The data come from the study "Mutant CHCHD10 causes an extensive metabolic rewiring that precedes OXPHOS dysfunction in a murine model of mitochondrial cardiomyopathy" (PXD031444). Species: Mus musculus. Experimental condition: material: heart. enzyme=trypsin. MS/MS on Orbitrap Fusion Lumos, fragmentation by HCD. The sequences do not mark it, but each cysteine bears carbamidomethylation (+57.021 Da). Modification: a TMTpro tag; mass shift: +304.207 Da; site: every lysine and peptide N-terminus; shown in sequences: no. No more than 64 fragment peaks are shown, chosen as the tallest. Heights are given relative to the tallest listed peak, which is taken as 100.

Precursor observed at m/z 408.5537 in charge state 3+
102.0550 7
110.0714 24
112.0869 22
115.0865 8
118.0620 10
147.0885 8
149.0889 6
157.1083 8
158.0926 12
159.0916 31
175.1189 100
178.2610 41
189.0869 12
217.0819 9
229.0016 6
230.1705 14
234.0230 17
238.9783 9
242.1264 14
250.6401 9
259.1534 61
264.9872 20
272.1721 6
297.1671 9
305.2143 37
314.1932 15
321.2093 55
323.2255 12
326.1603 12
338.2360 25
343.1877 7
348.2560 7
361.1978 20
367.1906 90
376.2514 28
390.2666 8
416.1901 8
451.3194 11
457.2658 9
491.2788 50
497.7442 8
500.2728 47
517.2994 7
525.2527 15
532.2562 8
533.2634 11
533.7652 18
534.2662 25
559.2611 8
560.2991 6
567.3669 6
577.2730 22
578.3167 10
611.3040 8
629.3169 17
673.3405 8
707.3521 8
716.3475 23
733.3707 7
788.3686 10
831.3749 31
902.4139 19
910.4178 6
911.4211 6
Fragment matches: 175.1189 y1, 517.2994 y3, 259.1534 y3(2+), 733.3707 y5, 367.1906 y5(2+), 376.2514 b1, 491.2788 b2, 707.3521 b4, 157.1083 y1-18, 158.0926 y1-17, 314.1932 y2-17, 500.2728 y3-17, 250.6401 y3-17(2+), 629.3169 y4-17, 716.3475 y5-17, 831.3749 y6-17, 416.1901 y6-17(2+), 560.2991 b3-18, 348.2560 a1, 189.0869 SE-28 internal, 217.0819 SE internal, 343.1877 WR internal, 559.2611 SEWR internal, 102.0550 imm(E), 112.0869 imm(R-17), 159.0916 imm(W), 305.2143 cleaved tag
Rank 1: ADSEWRR
Certainty: near certain
PTMs: only the fixed ones | Formula: C46[13C]7H83N15[15N]2O16 | Theoretical neutral mass: 1222.6379 Da | Precursor error: +1.1 ppm | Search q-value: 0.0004 | Neutral mass: 1222.639 Da | Order not shown by the fragments: S3-E4, W5-R6